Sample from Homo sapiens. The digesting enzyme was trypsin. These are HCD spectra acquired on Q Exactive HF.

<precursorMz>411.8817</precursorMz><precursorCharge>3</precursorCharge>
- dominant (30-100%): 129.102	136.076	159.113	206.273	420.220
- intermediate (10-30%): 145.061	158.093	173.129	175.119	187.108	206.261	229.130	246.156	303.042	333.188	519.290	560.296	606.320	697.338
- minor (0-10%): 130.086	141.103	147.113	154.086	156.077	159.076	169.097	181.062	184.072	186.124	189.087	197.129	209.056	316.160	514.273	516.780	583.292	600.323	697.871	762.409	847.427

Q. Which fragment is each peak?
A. y1 +R at 175.119, y2 +A at 246.156, y3 +S at 333.188, y4 +S at 420.220, y5 +V at 519.290, y6 +S at 606.320, y8 +GV at 762.409, y11²⁺ +GGR at 516.780, y12²⁺ +S at 560.296, y1-NH3 at 158.093, y2-NH3 at 229.130, y3-NH3 at 316.160, b3-H2O at 184.072, b9-H2O at 697.338

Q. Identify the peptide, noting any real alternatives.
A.
1. GGSGGRGVSVSSAR (0.99)